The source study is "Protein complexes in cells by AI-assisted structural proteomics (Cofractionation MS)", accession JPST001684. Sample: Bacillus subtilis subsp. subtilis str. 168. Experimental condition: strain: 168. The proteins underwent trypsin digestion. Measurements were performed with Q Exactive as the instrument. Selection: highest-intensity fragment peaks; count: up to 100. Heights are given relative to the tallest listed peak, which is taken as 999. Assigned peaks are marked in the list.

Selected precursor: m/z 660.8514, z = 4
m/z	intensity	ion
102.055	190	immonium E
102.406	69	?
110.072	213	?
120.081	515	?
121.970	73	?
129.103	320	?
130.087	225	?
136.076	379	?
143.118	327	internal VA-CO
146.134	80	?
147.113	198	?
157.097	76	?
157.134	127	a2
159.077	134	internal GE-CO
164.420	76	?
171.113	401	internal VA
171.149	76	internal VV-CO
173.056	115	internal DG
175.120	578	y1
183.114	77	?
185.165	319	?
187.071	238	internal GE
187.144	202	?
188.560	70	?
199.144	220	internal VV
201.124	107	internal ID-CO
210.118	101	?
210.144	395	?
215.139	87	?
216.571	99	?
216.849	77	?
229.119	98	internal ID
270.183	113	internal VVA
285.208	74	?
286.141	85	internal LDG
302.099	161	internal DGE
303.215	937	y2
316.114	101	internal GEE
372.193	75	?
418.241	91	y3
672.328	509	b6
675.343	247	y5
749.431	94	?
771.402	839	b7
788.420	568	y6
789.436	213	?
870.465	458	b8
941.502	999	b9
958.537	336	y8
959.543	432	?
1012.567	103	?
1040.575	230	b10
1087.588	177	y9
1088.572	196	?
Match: AIDRSEVVAVVLDGEEGIIEQDKR (confident)
Calculated monoisotopic mass: 2639.3766 Da
Order not shown by the fragments: A1-E6, V11-E15, G17-I18, E20-Q21